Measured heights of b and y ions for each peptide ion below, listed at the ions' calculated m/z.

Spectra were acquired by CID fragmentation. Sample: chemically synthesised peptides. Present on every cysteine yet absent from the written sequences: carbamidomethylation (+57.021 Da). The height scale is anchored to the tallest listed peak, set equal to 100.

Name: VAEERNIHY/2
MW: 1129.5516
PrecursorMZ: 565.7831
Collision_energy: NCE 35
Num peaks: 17
171.113 1 b2
273.637 1 y4++
319.140 16 y2
416.209 11 y6++
429.198 1 b4
432.224 1 y3
475.246 100 b8++
480.730 10 y7++
516.249 14 y8++
546.267 2 y4
585.299 1 b5
699.342 5 b6
702.368 5 y5
812.426 58 b7
831.411 4 y6
949.485 3 b8
960.453 5 y7

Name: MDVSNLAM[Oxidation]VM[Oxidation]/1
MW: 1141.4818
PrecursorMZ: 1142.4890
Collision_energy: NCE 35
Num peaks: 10
412.157 13 y3
483.194 21 y4
596.278 11 y5
660.302 7 b6
710.321 12 y6
731.339 19 b7
797.353 21 y7
878.375 44 b8
896.422 17 y8
977.443 100 b9

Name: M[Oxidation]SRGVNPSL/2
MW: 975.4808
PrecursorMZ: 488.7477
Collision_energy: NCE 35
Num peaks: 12
219.134 2 y2
316.187 49 y3
331.158 1 b6++
379.684 13 b7++
391.176 3 b3
415.230 13 y8++
423.200 100 b8++
430.230 10 y4
448.197 2 b4
547.266 13 b5
661.309 69 b6
845.393 3 b8

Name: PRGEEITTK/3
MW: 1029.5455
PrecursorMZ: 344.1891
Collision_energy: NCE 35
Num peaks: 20
147.113 24 y1
156.095 3 b3++
175.108 9 y3++
220.616 29 b4++
231.650 19 y4++
248.160 25 y2
254.161 11 b2
285.138 82 b5++
296.171 6 y5++
311.183 3 b3
349.208 41 y3
389.203 3 y7++
392.203 8 b7++
440.225 22 b4
442.727 9 b8++
462.292 51 y4
467.254 22 y8++
569.268 100 b5
591.335 10 y5
682.352 9 b6